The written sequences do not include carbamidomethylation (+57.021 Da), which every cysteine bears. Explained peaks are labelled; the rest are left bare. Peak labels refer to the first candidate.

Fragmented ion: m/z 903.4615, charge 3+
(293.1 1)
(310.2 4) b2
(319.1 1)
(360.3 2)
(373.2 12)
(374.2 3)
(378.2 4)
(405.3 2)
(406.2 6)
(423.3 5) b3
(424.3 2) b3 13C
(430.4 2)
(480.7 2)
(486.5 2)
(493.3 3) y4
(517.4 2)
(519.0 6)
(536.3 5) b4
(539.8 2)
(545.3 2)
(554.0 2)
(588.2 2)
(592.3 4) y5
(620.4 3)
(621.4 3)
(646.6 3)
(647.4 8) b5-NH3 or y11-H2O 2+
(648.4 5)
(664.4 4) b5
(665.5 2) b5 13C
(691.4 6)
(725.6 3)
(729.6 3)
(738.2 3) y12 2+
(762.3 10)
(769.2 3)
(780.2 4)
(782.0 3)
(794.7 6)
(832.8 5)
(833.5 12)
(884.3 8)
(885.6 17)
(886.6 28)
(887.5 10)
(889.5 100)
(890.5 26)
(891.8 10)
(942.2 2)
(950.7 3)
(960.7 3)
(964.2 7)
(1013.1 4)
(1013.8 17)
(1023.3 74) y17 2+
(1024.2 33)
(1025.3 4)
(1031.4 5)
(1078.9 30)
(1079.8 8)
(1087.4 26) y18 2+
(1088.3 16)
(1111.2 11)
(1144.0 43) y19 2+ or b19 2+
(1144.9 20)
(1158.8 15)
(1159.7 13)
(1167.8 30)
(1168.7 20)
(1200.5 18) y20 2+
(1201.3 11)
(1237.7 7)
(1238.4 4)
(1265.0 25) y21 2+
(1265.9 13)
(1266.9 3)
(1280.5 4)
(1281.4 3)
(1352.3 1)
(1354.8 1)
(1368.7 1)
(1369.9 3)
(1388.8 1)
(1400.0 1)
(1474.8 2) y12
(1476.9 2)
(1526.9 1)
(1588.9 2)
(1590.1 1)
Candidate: [+43.0058]-HELLQPFNVLYEKEGEFVAQFK [highly likely]
PTMs: carbamylation on the N-terminus
Formula: C127H186N30O36
Precursor mass error: -0.7 ppm
Bond coverage: 8 of 21
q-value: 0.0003

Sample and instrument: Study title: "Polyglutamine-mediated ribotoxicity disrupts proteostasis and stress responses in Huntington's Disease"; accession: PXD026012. Organisms in this study: Homo sapiens and Mus musculus. Sample details: method: CID, ion trap MS/MS peak list (MaxQuant). The protease used was trypsin. Fragment masses are of low resolution, good to about 0.5 m/z.